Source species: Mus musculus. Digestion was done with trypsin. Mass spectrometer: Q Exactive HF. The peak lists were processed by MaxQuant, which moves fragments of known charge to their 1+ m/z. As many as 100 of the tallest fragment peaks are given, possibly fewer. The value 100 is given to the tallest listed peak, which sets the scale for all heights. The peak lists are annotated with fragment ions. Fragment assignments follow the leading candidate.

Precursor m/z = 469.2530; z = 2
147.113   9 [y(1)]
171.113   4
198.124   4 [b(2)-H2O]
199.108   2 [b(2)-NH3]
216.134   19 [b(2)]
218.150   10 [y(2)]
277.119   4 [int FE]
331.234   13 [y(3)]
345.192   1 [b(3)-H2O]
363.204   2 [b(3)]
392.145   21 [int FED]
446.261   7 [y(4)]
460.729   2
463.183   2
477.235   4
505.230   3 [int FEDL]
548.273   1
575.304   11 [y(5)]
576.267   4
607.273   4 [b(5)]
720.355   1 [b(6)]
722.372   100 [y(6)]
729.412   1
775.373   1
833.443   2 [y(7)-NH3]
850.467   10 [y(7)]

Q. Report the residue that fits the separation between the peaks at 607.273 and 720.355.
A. Difference 113.082, in line with leucine or isoleucine (L/I) (residue mass 113.084).

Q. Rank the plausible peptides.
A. SKFEDLAK (high)

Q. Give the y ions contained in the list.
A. y1, y2, y3, y4, y5, y6 and y7.